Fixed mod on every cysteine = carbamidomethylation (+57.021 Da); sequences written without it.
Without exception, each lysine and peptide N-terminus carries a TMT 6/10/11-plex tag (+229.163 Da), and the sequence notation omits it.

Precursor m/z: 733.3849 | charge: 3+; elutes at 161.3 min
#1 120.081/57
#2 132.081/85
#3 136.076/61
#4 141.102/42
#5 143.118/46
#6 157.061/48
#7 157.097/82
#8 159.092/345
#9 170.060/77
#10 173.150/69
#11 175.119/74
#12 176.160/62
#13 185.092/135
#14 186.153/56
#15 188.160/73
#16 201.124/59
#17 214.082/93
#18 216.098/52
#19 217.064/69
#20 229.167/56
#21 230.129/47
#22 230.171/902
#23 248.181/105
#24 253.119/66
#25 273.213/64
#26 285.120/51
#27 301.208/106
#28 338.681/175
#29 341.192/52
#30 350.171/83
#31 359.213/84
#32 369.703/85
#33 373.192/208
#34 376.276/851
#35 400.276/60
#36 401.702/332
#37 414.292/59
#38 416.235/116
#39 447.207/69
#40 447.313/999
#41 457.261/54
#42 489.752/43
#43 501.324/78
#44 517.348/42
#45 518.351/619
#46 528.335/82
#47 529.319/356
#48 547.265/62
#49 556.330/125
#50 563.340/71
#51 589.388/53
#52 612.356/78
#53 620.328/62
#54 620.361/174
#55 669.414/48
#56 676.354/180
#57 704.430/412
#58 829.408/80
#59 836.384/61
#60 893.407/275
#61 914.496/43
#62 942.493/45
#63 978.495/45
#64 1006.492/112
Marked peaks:
447.313  y2
230.171  whole tag
376.276  y1
518.351  y3
704.430  y4
529.319  b3
159.092  immonium W
893.407  b6
676.354  b4
416.235  b2
1006.492  b7
359.213  b1
829.408  b6-CH4SO
501.324  a3
612.356  b4-CH4SO
836.384  b5
201.124  internal-IS
216.098  internal-SGA
978.495  a7
942.493  b7-CH4SO
Peptide: EGLM(+15.99)CGISSGASVWAAK
Assignment confidence: 0.99
Other possibilities: none
Modified residues: oxidation on M4
Molecular formula: C89[13C]8H158N22[15N]2O29S2
Calculated monoisotopic mass: 2197.1277 Da
Intensity explained: 61%
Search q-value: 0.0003
Organism: Emiliania huxleyi
Measured neutral mass: 2197.133 Da

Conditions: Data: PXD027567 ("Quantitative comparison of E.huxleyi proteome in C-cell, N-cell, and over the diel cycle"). Species of origin: Emiliania huxleyi. Digestion: trypsin. Instrument = Q Exactive HF; fragmentation = HCD.